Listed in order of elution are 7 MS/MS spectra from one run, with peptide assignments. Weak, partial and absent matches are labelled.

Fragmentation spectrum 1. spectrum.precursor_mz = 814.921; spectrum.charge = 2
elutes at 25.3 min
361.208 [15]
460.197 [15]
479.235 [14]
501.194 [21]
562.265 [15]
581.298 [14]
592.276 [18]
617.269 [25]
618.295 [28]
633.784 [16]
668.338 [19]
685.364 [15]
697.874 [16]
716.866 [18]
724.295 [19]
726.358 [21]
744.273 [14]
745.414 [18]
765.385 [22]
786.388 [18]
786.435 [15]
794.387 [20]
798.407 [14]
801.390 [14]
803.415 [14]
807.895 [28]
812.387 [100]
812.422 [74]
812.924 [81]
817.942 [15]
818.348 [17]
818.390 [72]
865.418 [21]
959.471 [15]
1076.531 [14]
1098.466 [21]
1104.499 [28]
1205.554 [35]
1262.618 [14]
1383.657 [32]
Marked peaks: y11 1205.554; b13 1383.657; y10 1104.499; y14²⁺ 765.385; y13²⁺ 716.866; y7 745.414; y3 361.208; y9-H2O²⁺ 479.235
Ranked matches:
1. VPVKTEDDSPTVDVK 99%

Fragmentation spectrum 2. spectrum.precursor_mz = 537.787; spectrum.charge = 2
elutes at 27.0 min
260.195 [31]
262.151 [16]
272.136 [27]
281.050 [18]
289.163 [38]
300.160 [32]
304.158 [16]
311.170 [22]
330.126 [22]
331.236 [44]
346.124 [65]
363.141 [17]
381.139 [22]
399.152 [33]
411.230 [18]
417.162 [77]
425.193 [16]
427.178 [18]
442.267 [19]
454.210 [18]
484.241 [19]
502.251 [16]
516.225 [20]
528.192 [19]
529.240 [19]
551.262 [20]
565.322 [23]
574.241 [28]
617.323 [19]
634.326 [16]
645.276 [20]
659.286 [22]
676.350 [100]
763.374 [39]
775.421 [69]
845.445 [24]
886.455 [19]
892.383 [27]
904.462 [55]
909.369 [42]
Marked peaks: y6 676.350; internal SEEA 417.162; y7 775.421; internal SEE 346.124; y8 904.462; y3 331.236; b3 300.160; y2 260.195; y4-H2O 442.267; y8-H2O 886.455
Ranked matches:
1. AVEVSEEAIK 99%

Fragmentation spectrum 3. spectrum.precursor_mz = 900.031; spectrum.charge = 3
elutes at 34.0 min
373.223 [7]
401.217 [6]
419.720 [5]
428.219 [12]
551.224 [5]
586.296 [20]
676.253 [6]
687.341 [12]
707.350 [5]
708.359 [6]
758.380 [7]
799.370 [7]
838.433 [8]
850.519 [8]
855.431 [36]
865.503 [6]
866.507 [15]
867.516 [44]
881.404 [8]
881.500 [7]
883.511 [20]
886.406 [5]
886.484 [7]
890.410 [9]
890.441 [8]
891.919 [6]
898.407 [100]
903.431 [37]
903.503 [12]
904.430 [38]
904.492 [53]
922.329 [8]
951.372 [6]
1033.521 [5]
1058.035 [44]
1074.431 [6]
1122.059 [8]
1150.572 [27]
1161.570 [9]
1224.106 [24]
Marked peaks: y11 855.431; y9 687.341; y11²⁺ 428.219; y10 758.380; b9 951.372; y25²⁺ 1074.431; b5 551.224
Ranked matches:
1. MYQGAGPDMGGAGGM[Oxidation]DDDTPAGGSGGAGPK 50%
2. MYQGAGPDM[Oxidation]GGAGGMDDDTPAGGSGGAGPK 10%
3. another sequence or form 40%
Too few site-determining ions to place the modification firmly.

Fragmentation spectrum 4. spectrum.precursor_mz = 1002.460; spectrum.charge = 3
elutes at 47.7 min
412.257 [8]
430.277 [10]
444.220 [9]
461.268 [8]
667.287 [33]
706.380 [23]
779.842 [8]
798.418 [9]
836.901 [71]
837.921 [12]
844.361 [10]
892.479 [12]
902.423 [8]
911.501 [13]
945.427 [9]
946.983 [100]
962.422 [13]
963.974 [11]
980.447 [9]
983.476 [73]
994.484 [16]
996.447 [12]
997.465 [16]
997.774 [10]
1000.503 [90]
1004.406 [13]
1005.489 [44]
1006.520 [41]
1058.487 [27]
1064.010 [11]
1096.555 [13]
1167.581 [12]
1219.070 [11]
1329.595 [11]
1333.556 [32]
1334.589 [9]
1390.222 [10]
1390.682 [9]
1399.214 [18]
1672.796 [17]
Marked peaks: y15²⁺ 836.901; b11²⁺ 667.287; b11 1333.556; y15 1672.796; parent-H2O³⁺ 996.447; b23²⁺ 1329.595; b14²⁺ 844.361; b13²⁺ 779.842; y4 461.268
Ranked matches:
1. HTEENHEVEEVPQEVTNGVEEELSNK 60%
2. another sequence or form 40%

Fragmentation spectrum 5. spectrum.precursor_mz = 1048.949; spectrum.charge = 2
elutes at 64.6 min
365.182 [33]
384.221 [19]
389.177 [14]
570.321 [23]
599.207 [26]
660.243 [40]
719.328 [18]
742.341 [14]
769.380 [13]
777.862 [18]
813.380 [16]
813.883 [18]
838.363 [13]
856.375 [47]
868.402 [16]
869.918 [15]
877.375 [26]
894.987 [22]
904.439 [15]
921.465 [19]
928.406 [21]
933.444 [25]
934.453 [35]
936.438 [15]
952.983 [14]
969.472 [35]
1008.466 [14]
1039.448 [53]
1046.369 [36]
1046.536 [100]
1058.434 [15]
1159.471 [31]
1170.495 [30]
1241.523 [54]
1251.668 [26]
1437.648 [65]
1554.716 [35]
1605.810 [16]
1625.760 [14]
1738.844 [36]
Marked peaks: y12 1437.648; y10 1241.523; y8 1039.448; b8 856.375; b6 660.243; y9 1170.495; y15²⁺ 877.375; y12²⁺ 719.328; b10 1058.434; b8-H2O 838.363
Ranked matches:
1. DDISNDPVAMC[Carbamidomethyl]DFEEAIR 90%

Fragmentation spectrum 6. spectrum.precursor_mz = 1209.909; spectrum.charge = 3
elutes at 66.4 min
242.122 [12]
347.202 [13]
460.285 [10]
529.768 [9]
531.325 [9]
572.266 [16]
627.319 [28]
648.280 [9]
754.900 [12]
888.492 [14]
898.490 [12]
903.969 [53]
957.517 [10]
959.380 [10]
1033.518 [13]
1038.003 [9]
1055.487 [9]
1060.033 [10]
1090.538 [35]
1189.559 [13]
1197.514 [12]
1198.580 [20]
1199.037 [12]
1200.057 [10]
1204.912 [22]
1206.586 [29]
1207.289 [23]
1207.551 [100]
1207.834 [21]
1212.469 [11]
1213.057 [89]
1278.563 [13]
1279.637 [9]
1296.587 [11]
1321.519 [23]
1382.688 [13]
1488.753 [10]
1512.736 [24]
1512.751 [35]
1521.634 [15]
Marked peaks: b6 572.266; y8 888.492; y24-NH3²⁺ 1382.688; y3 347.202; b10-NH3 959.380; y4 460.285; y5 531.325
Ranked matches:
1. GATNDISGMEQILETM[Oxidation]KDEGVELDFQTQALTAR 35%
2. GATNDISGM[Oxidation]EQILETMKDEGVELDFQTQALTAR 20%
3. another sequence or form 45%
Too few site-determining ions to place the modification firmly.

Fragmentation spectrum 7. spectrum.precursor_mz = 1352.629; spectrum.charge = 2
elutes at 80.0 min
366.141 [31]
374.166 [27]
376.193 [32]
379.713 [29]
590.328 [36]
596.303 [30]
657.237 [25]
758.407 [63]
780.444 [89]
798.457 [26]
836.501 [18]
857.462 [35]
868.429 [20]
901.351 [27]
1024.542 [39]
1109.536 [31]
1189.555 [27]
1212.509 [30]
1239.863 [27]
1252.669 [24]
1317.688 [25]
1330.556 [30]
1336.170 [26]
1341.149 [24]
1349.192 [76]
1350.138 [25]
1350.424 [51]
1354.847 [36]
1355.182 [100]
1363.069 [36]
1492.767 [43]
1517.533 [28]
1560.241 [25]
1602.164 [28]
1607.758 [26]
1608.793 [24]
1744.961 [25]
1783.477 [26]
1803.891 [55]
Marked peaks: y15 1803.891; y12 1492.767; y8 1024.542; b11 1212.509; b8 901.351; y13 1607.758
Ranked matches:
1. DTYGVYSDPVDPEELPDYFEIIK 60%
2. another sequence or form 40%

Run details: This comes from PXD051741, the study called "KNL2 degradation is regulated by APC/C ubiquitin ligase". The sample was prepared from Arabidopsis thaliana. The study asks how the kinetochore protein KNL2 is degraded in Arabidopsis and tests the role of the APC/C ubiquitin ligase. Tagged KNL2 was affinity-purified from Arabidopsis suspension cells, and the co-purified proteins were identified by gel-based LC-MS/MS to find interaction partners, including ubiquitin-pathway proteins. Cleaved with trypsin. Mass spectrometer used: maXis.